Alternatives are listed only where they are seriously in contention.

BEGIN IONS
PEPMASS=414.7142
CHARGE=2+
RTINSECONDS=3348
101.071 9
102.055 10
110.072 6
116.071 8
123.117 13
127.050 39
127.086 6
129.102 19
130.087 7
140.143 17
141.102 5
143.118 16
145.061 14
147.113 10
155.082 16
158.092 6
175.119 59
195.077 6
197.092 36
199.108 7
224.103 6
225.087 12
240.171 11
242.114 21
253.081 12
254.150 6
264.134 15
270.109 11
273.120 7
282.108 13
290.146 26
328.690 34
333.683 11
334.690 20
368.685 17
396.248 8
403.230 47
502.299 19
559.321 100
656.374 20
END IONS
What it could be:
1) (cam)-DPGVLDR (prob. 80%)
2) D(cam)PGVLDR (prob. 10%)
Too few site-determining ions to place the modification firmly.
From protein: Protein S100-A11 (S100A11, P31949)
Fragment assignments, taking the likeliest candidate: 559.321 [y(5)+] | 175.119 [y(1)+] | 403.230 [y(3)+] | 328.690 [y(6)++] | 290.146 [y(2)+] | 242.114 [a(2)+] | 656.374 [y(6)+] | 502.299 [y(4)+] | 155.082 [int PG] | 145.061 [a(1)+] | 270.109 [b(2)+] | 273.120 [y(2)-NH3+] | 254.150 [int PGV] | 127.086 [int PG-CO] | 158.092 [y(1)-NH3+]

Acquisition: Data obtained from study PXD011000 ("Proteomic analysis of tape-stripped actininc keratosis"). The sample derives from Homo sapiens. The sample: material: skin stratum corneum (tape strip); clinical group: normal skin. The digest was prepared with trypsin. The instrument in this experiment was Q Exactive; ions were fragmented by HCD.